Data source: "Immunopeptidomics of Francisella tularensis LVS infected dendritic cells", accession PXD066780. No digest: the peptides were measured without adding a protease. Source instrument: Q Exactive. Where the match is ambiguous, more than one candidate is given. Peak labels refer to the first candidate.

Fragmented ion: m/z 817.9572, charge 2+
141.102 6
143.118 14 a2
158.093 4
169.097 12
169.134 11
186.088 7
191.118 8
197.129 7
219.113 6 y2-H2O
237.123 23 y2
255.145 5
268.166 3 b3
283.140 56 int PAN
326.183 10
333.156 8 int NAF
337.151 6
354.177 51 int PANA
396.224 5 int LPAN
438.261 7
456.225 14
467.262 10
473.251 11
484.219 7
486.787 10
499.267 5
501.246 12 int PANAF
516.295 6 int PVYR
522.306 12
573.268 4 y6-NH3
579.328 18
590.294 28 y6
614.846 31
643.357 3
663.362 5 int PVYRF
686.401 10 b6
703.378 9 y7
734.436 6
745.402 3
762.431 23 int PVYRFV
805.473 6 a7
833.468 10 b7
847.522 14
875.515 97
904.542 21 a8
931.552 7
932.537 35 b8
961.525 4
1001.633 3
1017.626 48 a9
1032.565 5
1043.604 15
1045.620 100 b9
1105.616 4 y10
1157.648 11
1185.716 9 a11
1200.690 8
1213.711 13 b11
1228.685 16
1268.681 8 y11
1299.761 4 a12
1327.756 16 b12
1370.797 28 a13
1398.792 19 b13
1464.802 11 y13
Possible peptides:
#1 GIPVYRFVLPANAFA, 99%
Modifications: none; Calculated mass: 1633.8980 Da; Precursor error: +1.1 ppm; Explained intensity: 60%; Backbone bonds with an ion: 11 of 14; Taxon: Mus musculus; Neutral mass: 1633.900 Da; Stretches of unproven order: G1-I2, P10-A11, F14-A15